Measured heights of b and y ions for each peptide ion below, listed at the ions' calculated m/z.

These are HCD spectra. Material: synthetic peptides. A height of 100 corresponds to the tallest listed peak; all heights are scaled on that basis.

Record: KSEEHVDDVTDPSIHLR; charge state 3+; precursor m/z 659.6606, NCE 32
175.12	9	y1
213.13	2	y3^2
269.68	1	y4^2
288.20	5	y2
306.14	4	b5^2
313.19	3	y5^2
355.68	2	b6^2
361.72	56	y6^2
413.19	7	b7^2
419.23	4	y7^2
425.26	15	y3
469.76	3	y8^2
470.70	50	b8^2
474.22	2	b4
520.24	13	b9^2
538.35	10	y4
570.76	5	b10^2
611.28	14	b5
625.38	21	y5
628.28	12	b11^2
710.35	8	b6
722.43	100	y6
752.38	3	y13^2
825.37	5	b7
837.46	16	y7
924.94	4	y16^2
938.51	17	y8
940.40	14	b8
1037.57	2	y9
1039.47	7	b9
1140.52	2	b10
1152.60	2	y10
1255.54	10	b11
1267.63	4	y11

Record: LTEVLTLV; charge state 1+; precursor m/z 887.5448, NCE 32
215.14	52	b2
231.17	19	y2
332.22	7	y3
344.18	77	b3
443.25	100	b4
445.30	4	y4
556.33	28	b5
657.38	27	b6
770.47	5	b7

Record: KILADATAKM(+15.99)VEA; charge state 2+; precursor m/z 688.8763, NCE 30
219.10	15	y2
318.17	15	y3
355.27	17	b3
383.19	2	y7^2
426.31	56	b4
465.20	14	y4
530.30	29	b10^2
541.33	59	b5
579.83	68	b11^2
593.30	31	y5
644.35	100	b12^2
664.33	29	y6
713.42	27	b7
765.38	34	y7
784.46	25	b8
836.42	49	y8
912.55	42	b9
951.45	64	y9
1059.59	15	b10
1158.66	19	b11

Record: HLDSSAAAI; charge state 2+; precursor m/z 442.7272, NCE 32
132.10	100	y1
203.14	46	y2
251.15	43	b2
274.18	2	y3
306.14	2	b6^2
366.18	16	b3
453.21	8	b4
540.24	19	b5
611.28	88	b6
682.32	100	b7
753.35	21	b8

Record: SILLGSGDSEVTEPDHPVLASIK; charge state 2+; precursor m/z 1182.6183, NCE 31
147.11	8	y1
201.12	73	b2
260.20	5	y2
314.21	99	b3
347.23	18	y3
418.27	19	y4
427.29	9	b4
484.31	5	b5
531.35	17	y5
571.34	3	b6
628.37	2	b7
630.42	3	y6
703.39	1	y13^2
727.47	70	y7
743.39	4	b8
767.91	1	y14^2
811.43	6	y15^2
830.43	3	b9
864.53	36	y8
868.94	2	y16^2
897.45	4	y17^2
940.97	7	y18^2
959.47	6	b10
969.48	17	y19^2
979.56	4	y9
1026.02	14	y20^2
1076.61	100	y10
1082.56	13	y21^2
1205.65	16	y11
1306.70	52	y12
1405.77	23	y13
1534.81	10	y14
1621.84	14	y15
1637.77	6	b16
1736.87	5	y16
1793.89	11	y17
1833.89	2	b18
1880.92	7	y18
1937.95	20	y19
1946.97	2	b19

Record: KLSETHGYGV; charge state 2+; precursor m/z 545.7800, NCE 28
118.09	3	y1
175.11	17	y2
242.19	14	b2
329.22	3	b3
338.17	9	y3
348.69	7	b6^2
377.20	42	b7^2
395.19	6	y4
458.26	5	b4
458.73	51	b8^2
481.73	1	y9^2
487.24	48	b9^2
532.25	17	y5
559.31	4	b5
633.30	16	y6
696.37	28	b6
753.39	25	b7
762.34	7	y7
849.37	100	y8
916.45	10	b8
962.46	63	y9
973.47	7	b9

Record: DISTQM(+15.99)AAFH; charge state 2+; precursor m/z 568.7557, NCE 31
156.08	53	y1
229.12	77	b2
303.15	37	y2
316.15	18	b3
360.66	20	y6^2
374.18	28	y3
411.18	18	y7^2
445.22	33	y4
454.70	17	y8^2
511.24	2	y9^2
545.26	1	b5
592.25	47	y5
720.31	29	y6
821.36	30	y7
908.39	100	y8

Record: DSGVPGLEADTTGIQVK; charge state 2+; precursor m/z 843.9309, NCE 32
147.11	5	y1
203.07	5	b2
246.18	6	y2
260.09	38	b3
359.16	12	b4
374.24	10	y3
487.32	2	y4
544.35	10	y5
587.82	1	y11^2
626.31	2	b7
645.39	9	y6
664.86	100	y13^2
714.39	2	y14^2
746.44	18	y7
861.47	15	y8
932.50	26	y9
1061.55	23	y10
1174.63	7	y11
1231.65	14	y12
1328.71	82	y13

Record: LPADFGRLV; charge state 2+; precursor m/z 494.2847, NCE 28
118.09	2	y1
211.14	7	b2
282.18	2	b3
379.20	2	b7^2
397.21	2	b4
435.75	1	b8^2
437.74	100	y8^2
444.29	5	y4
591.36	13	y5
706.39	19	y6
777.43	33	y7
874.48	15	y8

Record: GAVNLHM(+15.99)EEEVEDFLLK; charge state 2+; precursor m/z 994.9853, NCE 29
147.11	49	y1
228.13	22	b3
260.20	100	y2
342.18	31	b4
373.28	39	y3
455.26	32	b5
520.35	79	y4
563.75	21	b10^2
592.32	81	b6
613.28	21	b11^2
635.38	28	y5
677.80	18	b12^2
735.31	84	b13^2
739.36	26	b7
764.42	28	y6
767.86	77	y12^2
808.85	22	b14^2
824.40	27	y13^2
863.49	17	y7
865.39	15	b15^2
868.40	17	b8
881.42	37	y14^2
921.93	7	b16^2
930.96	27	y15^2
992.53	18	y8
997.44	21	b9
1121.57	14	y9
1126.48	38	b10
1225.55	24	b11
1250.62	45	y10
1354.59	12	b12
1397.65	40	y11
1469.62	36	b13
1534.71	45	y12
1616.69	18	b14
1647.79	6	y13
1729.77	17	b15